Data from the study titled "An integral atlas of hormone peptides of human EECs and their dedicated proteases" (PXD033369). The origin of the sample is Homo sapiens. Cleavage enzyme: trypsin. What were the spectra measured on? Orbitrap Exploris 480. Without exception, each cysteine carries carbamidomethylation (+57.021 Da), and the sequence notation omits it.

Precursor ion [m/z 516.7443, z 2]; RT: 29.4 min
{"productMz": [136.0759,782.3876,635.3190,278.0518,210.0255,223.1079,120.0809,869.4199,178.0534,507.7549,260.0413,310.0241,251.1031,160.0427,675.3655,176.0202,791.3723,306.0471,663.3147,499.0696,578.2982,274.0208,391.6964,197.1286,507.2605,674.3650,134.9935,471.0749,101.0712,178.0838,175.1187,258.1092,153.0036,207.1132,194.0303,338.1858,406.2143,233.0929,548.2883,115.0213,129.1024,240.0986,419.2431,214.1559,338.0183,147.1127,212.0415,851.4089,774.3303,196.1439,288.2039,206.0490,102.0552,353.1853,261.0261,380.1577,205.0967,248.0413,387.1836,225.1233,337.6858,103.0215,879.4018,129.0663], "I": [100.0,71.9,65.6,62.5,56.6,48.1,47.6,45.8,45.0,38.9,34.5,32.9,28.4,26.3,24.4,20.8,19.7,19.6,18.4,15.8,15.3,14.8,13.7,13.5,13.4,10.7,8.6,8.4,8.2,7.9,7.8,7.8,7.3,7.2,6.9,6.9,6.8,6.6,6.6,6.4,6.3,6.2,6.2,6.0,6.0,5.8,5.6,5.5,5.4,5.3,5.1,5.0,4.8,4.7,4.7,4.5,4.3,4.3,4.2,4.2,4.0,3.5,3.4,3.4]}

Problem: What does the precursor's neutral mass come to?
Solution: A neutral mass of 1031.474 Da follows from (m/z − 1.00728) × 2.

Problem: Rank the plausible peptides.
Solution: YSFGATCVK [99%]

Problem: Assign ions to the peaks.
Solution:
| m/z | ion |
|---|---|
| 101.0712 | internal-GA-CO |
| 120.0809 | imm F |
| 129.0663 | internal-GA |
| 129.1024 | y1-H2O |
| 136.0759 | imm Y |
| 147.1127 | y1 |
| 205.0967 | internal-FG |
| 223.1079 | a2 |
| 233.0929 | b2-H2O |
| 251.1031 | b2 |
| 380.1577 | b3-H2O |
| 391.6964 | y7++ |
| 406.2143 | y3 |
| 507.2605 | y4 |
| 578.2982 | y5 |
| 635.3190 | y6 |
| 782.3876 | y7 |
| 851.4089 | y8-H2O |
| 869.4199 | y8 |